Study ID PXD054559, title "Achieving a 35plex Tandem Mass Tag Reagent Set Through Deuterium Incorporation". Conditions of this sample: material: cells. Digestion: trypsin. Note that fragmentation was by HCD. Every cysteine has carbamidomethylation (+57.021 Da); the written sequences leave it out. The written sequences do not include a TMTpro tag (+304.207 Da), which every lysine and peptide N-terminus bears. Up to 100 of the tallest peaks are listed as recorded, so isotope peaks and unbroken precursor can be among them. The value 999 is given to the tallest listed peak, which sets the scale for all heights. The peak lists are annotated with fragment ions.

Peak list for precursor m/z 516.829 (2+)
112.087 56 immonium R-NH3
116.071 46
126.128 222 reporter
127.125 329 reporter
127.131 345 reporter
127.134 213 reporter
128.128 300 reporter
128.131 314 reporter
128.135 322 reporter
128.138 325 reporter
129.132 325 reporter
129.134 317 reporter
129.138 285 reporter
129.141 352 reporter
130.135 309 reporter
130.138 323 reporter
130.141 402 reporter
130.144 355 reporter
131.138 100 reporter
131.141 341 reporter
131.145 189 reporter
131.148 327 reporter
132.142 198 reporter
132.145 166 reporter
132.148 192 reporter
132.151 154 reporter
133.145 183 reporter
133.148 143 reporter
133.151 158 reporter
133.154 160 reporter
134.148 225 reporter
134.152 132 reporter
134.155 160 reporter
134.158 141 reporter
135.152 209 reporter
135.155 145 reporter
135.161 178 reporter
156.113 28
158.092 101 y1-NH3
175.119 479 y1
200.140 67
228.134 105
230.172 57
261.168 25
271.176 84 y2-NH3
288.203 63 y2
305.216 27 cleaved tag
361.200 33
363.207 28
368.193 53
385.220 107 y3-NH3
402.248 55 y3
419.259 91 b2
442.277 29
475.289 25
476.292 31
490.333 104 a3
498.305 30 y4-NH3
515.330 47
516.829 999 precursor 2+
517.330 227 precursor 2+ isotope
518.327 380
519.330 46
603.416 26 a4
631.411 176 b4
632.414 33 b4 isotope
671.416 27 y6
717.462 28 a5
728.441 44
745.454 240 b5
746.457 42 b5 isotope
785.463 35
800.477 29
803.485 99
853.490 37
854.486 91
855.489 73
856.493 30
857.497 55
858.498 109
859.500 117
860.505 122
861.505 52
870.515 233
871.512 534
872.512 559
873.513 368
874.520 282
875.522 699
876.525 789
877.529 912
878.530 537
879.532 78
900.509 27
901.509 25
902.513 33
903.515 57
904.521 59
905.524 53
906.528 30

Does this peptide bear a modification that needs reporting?
Nope.

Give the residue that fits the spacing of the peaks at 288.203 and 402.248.
Gap 114.045: asparagine (N), residue mass 114.043.

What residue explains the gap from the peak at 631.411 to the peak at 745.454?
Measured gap 114.043 versus residue mass 114.043: a match to asparagine (N).

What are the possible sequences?
GGVINLR - probable

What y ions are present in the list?
y1, y2, y3 and y6.